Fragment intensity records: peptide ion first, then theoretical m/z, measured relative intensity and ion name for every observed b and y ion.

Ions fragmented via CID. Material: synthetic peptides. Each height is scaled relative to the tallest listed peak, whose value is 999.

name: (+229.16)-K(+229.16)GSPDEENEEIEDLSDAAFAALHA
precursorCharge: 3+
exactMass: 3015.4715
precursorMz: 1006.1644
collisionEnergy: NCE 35
ions:
- [1815.901, 10, "b12"]
- [1686.859, 10, "b11"]
- [1573.775, 40, "b10"]
- [1572.754, 40, "y15"]
- [1444.732, 60, "b9"]
- [1443.711, 80, "y14"]
- [1395.690, 330, "b22^2+"]
- [1339.148, 480, "b21^2+"]
- [1330.627, 210, "y13"]
- [1315.689, 40, "b8"]
- [1303.629, 310, "b20^2+"]
- [1268.111, 120, "b19^2+"]
- [1215.533, 10, "y23^2+"]
- [1201.585, 170, "y12"]
- [1194.576, 460, "b18^2+"]
- [1187.022, 30, "y22^2+"]
- [1159.058, 300, "b17^2+"]
- [1143.506, 20, "y21^2+"]
- [1123.539, 460, "b16^2+"]
- [1086.558, 170, "y11"]
- [1072.604, 30, "b6"]
- [1066.026, 70, "b15^2+"]
- [1022.510, 250, "b14^2+"]
- [973.474, 410, "y10"]
- [972.945, 40, "y18^2+"]
- [965.968, 999, "b13^2+"]
- [943.561, 160, "b5"]
- [908.454, 430, "b12^2+"]
- [886.442, 100, "y9"]
- [851.402, 10, "y16^2+"]
- [843.933, 390, "b11^2+"]
- [828.534, 10, "b4"]
- [787.391, 829, "b10^2+"]
- [786.881, 90, "y15^2+"]
- [771.415, 120, "y8"]
- [731.482, 80, "b3"]
- [722.870, 170, "b9^2+"]
- [700.378, 90, "y7"]
- [665.817, 10, "y13^2+"]
- [658.348, 120, "b8^2+"]
- [644.450, 40, "b2"]
- [629.341, 60, "y6"]
- [601.327, 140, "b7^2+"]
- [587.428, 60, "b1"]
- [543.783, 10, "y11^2+"]
- [536.806, 70, "b6^2+"]
- [482.272, 40, "y5"]
- [472.284, 200, "b5^2+"]
- [411.235, 30, "y4"]
- [386.211, 10, "y8^2+"]
- [366.244, 20, "b3^2+"]
- [340.198, 20, "y3"]

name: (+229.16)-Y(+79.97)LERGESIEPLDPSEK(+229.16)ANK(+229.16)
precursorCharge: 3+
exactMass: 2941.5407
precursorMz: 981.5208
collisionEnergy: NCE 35
ions:
- [1711.814, 320, "b12"]
- [1596.787, 10, "b11"]
- [1556.905, 30, "y10"]
- [1459.852, 10, "y9"]
- [1386.650, 90, "b9"]
- [1346.768, 20, "y8"]
- [1257.608, 20, "b8"]
- [1235.681, 20, "y18^2+"]
- [1231.741, 350, "y7"]
- [1227.122, 20, "b17^2+"]
- [1191.603, 10, "b16^2+"]
- [1144.524, 10, "b7"]
- [1134.688, 10, "y6"]
- [1114.618, 40, "y16^2+"]
- [1057.492, 60, "b6"]
- [1047.656, 10, "y5"]
- [1036.567, 40, "y15^2+"]
- [943.535, 140, "y13^2+"]
- [928.449, 60, "b5"]
- [918.614, 40, "y4"]
- [904.937, 10, "b13^2+"]
- [900.019, 30, "y12^2+"]
- [871.428, 30, "b4"]
- [856.411, 679, "b12^2+"]
- [843.477, 50, "y11^2+"]
- [798.897, 50, "b11^2+"]
- [778.956, 150, "y10^2+"]
- [742.355, 20, "b10^2+"]
- [715.327, 20, "b3"]
- [693.829, 160, "b9^2+"]
- [673.888, 30, "y8^2+"]
- [629.308, 10, "b8^2+"]
- [616.374, 999, "y7^2+"]
- [572.766, 40, "b7^2+"]
- [561.356, 30, "y3"]
- [529.250, 20, "b6^2+"]
- [524.332, 20, "y5^2+"]
- [490.319, 20, "y2"]
- [473.200, 20, "b1"]
- [459.810, 50, "y4^2+"]
- [376.276, 30, "y1"]

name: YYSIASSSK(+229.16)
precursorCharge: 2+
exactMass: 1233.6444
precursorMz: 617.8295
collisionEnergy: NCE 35
ions:
- [908.525, 300, "y7"]
- [859.383, 180, "b8"]
- [821.493, 150, "y6"]
- [772.351, 170, "b7"]
- [708.409, 669, "y5"]
- [685.319, 140, "b6"]
- [637.372, 999, "y4"]
- [598.287, 330, "b5"]
- [550.340, 589, "y3"]
- [536.298, 100, "y8^2+"]
- [527.250, 90, "b4"]
- [463.308, 719, "y2"]
- [454.766, 180, "y7^2+"]
- [414.166, 150, "b3"]
- [411.250, 10, "y6^2+"]
- [376.276, 969, "y1"]
- [327.134, 170, "b2"]

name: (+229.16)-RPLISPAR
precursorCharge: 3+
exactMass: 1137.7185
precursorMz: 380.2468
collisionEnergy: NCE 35
ions:
- [796.524, 20, "b5"]
- [753.462, 120, "y7"]
- [709.492, 10, "b4"]
- [656.409, 30, "y6"]
- [596.408, 20, "b3"]
- [543.325, 280, "y5"]
- [483.324, 639, "b2"]
- [482.811, 999, "b7^2+"]
- [447.292, 170, "b6^2+"]
- [430.241, 729, "y4"]
- [398.766, 529, "b5^2+"]
- [386.271, 60, "b1"]
- [355.250, 110, "b4^2+"]
- [343.209, 360, "y3"]
- [298.708, 100, "b3^2+"]
- [246.156, 50, "y2"]
- [242.166, 20, "b2^2+"]
- [215.624, 30, "y4^2+"]
- [193.639, 140, "b1^2+"]
- [175.119, 390, "y1"]
- [172.108, 60, "y3^2+"]

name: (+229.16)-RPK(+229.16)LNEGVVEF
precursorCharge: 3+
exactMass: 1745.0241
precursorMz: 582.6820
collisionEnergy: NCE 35
ions:
- [790.980, 843, "b10^2+"]
- [726.459, 999, "b9^2+"]
- [676.924, 999, "b8^2+"]
- [627.390, 406, "b7^2+"]
- [598.879, 187, "b6^2+"]
- [550.287, 94, "y5"]
- [477.337, 31, "b4^2+"]
- [386.271, 62, "b1"]
- [166.086, 31, "y1"]